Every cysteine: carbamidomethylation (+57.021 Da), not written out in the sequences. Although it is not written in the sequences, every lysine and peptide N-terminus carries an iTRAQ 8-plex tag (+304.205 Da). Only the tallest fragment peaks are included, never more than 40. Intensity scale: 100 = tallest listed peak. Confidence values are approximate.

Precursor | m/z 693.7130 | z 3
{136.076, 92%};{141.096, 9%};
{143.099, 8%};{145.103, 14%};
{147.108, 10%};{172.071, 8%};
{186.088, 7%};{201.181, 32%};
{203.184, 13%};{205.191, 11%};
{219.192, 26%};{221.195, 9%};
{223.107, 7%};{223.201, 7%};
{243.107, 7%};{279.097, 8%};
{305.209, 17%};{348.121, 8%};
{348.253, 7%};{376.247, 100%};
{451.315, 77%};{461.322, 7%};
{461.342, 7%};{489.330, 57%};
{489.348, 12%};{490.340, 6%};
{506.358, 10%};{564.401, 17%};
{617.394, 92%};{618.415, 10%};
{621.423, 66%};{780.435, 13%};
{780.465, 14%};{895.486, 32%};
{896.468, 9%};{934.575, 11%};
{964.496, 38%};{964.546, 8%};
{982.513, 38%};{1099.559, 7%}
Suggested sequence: ALQYDSYGGGAAGLK (99%)
Precursor mass error: -4.1 ppm
Intensity explained: 73%
Identified fragments:
{136.076, 92%} (immonium Y);{141.096, 9%} (?);
{143.099, 8%} (?);{145.103, 14%} (?);
{147.108, 10%} (?);{172.071, 8%} (int GGG);
{186.088, 7%} (int GGA);{201.181, 32%} (?);
{203.184, 13%} (?);{205.191, 11%} (?);
{219.192, 26%} (?);{221.195, 9%} (?);
{223.107, 7%} (?);{223.201, 7%} (?);
{243.107, 7%} (int GGGA);{279.097, 8%} (int YD);
{305.209, 17%} (?);{348.121, 8%} (?);
{348.253, 7%} (a1);{376.247, 100%} (b1);
{451.315, 77%} (y1);{461.322, 7%} (?);
{461.342, 7%} (a2);{489.330, 57%} (b2);
{489.348, 12%} (?);{490.340, 6%} (?);
{506.358, 10%} (?);{564.401, 17%} (y2);
{617.394, 92%} (b3);{618.415, 10%} (?);
{621.423, 66%} (y3);{780.435, 13%} (?);
{780.465, 14%} (b4);{895.486, 32%} (b5);
{896.468, 9%} (?);{934.575, 11%} (y8);
{964.496, 38%} (b6-H2O);{964.546, 8%} (?);
{982.513, 38%} (b6);{1099.559, 7%} (?)

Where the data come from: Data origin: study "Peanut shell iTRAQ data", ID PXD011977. The sample was prepared from Arachis hypogaea. The enzyme used for digestion was trypsin. What were the spectra measured on? TripleTOF 5600.